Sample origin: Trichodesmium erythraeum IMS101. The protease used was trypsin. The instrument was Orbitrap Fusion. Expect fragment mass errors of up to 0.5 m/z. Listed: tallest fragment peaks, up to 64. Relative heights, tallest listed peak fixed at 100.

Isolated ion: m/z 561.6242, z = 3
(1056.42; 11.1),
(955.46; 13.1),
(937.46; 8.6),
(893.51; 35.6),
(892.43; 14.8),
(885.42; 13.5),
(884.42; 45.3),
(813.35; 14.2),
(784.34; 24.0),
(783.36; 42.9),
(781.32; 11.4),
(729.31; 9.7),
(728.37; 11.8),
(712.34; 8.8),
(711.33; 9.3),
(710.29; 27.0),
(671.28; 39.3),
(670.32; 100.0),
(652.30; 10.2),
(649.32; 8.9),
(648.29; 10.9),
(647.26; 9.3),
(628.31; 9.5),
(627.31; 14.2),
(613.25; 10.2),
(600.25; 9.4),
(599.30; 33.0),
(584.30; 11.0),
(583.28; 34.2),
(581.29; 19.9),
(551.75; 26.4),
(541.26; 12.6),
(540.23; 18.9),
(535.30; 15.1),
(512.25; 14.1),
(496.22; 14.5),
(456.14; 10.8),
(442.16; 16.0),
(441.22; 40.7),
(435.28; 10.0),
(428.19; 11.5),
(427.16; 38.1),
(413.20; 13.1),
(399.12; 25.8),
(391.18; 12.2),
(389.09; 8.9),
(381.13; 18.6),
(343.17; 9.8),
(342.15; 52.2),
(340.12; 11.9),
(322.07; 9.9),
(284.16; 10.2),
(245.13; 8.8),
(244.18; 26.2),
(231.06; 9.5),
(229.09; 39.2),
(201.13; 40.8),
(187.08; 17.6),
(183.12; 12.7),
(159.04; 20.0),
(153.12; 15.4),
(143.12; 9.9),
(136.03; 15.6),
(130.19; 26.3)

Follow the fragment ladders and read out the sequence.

Neutral precursor mass: 1681.851 Da, from m/z 561.6242 at charge 3+.

y ions in order from the C-terminus, measured from water plus a proton (19.018):
y2 244.18: +225.16 = possibly K/Q + P (order not shown)
y3 381.13: +136.95 = H
y4 496.22: +115.09 = D
y5 583.28: +87.06 = S
y6 670.32: +87.04 = S
y7 783.36: +113.04 = L/I
y8 884.42: +101.06 = T
y9 955.46: +71.04 = A
y10 1056.42: +100.96 = T
Final y -> MH+: 626.44 = a stretch of undetermined residues

b series, read from the N-terminus, beginning at a proton (1.007):
b2 229.09: +228.08 = possibly D + L/I, or E + V, or M + P, or N + N (order not shown)
b3 342.15: +113.06 = L/I
b4 441.22: +99.07 = V
b5 627.31: +186.09 = W
b6 728.37: +101.06 = T

Reading, N- to C-terminus: <gap 228.08>LVWTATLSSDH<gap 225.16> (unresolved stretches are given as masses). L = Leu or Ile.

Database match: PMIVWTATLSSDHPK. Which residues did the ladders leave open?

- PM: calculated 228.093, observed 228.08
- PK: calculated 225.148, observed 225.16
Its calculated mass is 1681.850 Da, and the precursor gives 1681.851.

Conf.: 0.99
Identified fragments: immonium W = 159.04 | a2 = 201.13 | b2 = 229.09 | y2 = 244.18 | b3 = 342.15 | y3 = 381.13 | b7-H2O++ = 391.18 | a4 = 413.20 | b4 = 441.22 | b4 M+1 = 442.16 | y4 = 496.22 | y5 = 583.28 | y5 M+1 = 584.30 | a5 = 599.30 | b5 = 627.31 | y6-H2O or b12++ = 652.30 | y6 = 670.32 | b6 = 728.37 | y7 = 783.36 | y7 M+1 = 784.34 | y8 = 884.42 | y8 M+1 = 885.42 | y9-H2O = 937.46 | y9 = 955.46 | y10 = 1056.42